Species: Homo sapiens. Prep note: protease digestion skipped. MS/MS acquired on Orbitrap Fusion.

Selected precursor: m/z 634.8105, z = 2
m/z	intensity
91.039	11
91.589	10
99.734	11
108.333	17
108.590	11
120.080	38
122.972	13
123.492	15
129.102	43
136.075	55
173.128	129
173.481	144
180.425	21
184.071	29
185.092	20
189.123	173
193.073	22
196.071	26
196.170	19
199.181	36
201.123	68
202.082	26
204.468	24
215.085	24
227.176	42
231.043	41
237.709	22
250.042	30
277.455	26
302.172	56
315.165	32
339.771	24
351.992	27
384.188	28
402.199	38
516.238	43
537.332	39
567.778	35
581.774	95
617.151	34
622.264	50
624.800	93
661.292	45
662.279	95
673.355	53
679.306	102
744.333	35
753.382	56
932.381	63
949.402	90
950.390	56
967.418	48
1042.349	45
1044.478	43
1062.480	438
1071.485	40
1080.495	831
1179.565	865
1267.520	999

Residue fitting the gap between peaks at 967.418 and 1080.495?
The two peaks differ by 113.077; this matches leucine or isoleucine (L/I), residue mass 113.084.

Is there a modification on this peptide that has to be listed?
Negative.

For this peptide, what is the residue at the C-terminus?
The residue is alanine (A).

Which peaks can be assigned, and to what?
136.075: imm Y, 173.128: a2, 184.071: int(NS-H2O), 189.123: y2, 201.123: b2, 202.082: int(NS), 315.165: b3, 384.188: b4-H2O, 402.199: b4, 516.238: b5, 661.292: b6-H2O, 662.279: b6-NH3, 679.306: b6, 753.382: y8, 949.402: b10-H2O, 950.390: b10-NH3, 967.418: b10, 1062.480: b11-H2O, 1080.495: b11, 1179.565: b12

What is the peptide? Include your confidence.
SLNSNYGGSSLVA (99%)

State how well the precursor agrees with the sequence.
Theoretical m/z 634.8095; mass error +1.6 ppm.

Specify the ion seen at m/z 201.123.
Ion: b2. m/z: 201.123. Corresponds to the first 2 residues (SL), charge 1+.

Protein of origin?
Transcription factor 12 (TCF12, Q99081), residues 446 to 458.

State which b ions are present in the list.
b2, b3, b4, b5, b6, b10, b11 and b12.